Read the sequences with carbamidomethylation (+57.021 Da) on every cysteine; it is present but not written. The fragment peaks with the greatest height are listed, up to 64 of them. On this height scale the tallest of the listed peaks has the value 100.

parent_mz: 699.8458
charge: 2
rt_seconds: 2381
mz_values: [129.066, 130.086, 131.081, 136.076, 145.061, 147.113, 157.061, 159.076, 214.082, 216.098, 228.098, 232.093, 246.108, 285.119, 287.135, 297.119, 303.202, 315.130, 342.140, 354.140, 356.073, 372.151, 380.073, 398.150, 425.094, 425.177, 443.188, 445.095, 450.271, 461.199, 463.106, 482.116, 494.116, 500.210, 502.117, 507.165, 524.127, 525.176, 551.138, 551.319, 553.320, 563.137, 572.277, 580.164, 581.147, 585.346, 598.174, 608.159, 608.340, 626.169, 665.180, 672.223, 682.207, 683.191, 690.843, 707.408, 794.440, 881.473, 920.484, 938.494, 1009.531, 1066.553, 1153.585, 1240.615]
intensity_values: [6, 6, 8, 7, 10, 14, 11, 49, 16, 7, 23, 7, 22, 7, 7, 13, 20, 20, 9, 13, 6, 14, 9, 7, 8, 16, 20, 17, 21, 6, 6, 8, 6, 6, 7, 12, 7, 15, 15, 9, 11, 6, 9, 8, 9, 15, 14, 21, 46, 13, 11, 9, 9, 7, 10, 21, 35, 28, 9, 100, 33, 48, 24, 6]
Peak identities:
147.113 y1+
303.202 y3+
450.271 y4+
551.319 y5+
608.340 y6+
707.408 y7+
794.440 y8+
881.473 y9+
938.494 y10+
1009.531 y11+
1066.553 y12+
1153.585 y13+
1240.615 y14+
159.076 b2+
246.108 b3+
461.199 b6+
130.086 y1-NH3+
920.484 y10-H2O+
228.098 b3-H2O+
315.130 b4-H2O+
372.151 b5-H2O+
443.188 b6-H2O+
500.210 b7-H2O+
131.081 a2+
690.843 precursor-H2O++
129.066 int(GA)
145.061 int(GS)
214.082 int(GSS-H2O)
216.098 int(SGA)
232.093 int(GSS)
Assignment: TGSSGAGSSVGTFGVK
Certainty: 0.99
Elemental formula: C58H95N17O23
Calculated monoisotopic mass: 1397.6787 Da
Mass error: -1.2 ppm
Matched intensity: 65%
Bonds covered: 13 of 15
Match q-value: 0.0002
Protein: pyridoxal 5'-phosphate synthase (glutamine hydrolyzing) (A0A0F7SIU1)

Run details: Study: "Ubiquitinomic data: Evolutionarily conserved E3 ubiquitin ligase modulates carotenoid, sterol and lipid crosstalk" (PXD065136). The sample under study is from Phaffia rhodozyma. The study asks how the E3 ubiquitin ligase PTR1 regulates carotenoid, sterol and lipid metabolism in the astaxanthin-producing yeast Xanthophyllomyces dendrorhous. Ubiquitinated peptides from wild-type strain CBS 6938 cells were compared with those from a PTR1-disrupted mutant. The sample: strain: CBS 6938; material: cells; time: 12 h culture; extract: K-ε-GG ubiquitin remnant peptide enrichment. The protease used was trypsin. For these measurements the instrument was Q Exactive HF-X and fragmentation was done by HCD.